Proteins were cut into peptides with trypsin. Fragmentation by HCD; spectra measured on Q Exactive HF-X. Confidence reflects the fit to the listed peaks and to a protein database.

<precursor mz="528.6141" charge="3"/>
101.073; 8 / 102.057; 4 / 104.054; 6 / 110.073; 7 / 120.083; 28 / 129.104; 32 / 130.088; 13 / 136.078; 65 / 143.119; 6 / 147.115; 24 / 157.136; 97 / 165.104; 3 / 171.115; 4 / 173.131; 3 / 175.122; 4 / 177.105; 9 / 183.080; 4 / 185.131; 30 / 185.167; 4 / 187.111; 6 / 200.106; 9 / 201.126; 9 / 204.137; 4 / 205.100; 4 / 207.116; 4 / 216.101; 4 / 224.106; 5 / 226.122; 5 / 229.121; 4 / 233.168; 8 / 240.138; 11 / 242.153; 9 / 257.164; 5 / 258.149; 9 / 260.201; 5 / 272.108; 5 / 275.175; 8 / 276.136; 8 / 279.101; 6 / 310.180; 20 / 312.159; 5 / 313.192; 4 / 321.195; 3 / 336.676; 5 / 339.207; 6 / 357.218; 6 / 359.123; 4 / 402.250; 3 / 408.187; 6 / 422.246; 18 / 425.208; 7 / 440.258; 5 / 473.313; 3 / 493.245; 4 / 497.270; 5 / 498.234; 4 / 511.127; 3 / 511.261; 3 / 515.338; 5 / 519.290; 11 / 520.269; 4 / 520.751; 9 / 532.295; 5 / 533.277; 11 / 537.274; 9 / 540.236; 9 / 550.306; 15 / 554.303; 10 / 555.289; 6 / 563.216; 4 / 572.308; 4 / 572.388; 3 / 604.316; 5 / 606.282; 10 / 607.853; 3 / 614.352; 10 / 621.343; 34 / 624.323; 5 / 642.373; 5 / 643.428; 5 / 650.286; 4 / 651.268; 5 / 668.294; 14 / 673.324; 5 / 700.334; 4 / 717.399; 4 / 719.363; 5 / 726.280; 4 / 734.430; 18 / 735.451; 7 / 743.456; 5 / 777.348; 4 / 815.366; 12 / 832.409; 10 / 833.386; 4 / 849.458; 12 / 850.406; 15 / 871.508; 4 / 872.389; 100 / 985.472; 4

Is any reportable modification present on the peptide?
None.

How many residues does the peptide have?
Its length is 13 residues.

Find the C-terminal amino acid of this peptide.
The residue is lysine (K).

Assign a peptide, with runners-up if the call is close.
EKVTNYDLAQFQK (confident)

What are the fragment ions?
101.073 -> imm Q, 102.057 -> a1, 120.083 -> imm F, 129.104 -> y1-H2O, 130.088 -> y1-NH3, 136.078 -> imm Y, 147.115 -> y1, 240.138 -> b2-H2O, 257.164 -> y2-H2O, 258.149 -> b2, 275.175 -> y2, 313.192 -> int(LAQ), 339.207 -> b3-H2O, 357.218 -> b3, 422.246 -> y3, 440.258 -> b4-H2O, 532.295 -> y4-H2O, 533.277 -> y4-NH3, 550.306 -> y4, 554.303 -> b5-H2O, 555.289 -> b5-NH3, 572.308 -> b5, 604.316 -> y5-NH3, 621.343 -> y5, 717.399 -> y6-NH3, 719.363 -> b12++, 734.430 -> y6, 833.386 -> b7-NH3, 849.458 -> y7, 850.406 -> b7
Looks chimeric with: ALGFQDDYK, charge 2, m/z 528.76; its peaks: 185.131 -> b2, 242.153 -> b3, 310.180 -> y2, 425.208 -> y3, 540.236 -> y4, 668.294 -> y5, 815.366 -> y6, 872.389 -> y7, 985.472 -> y8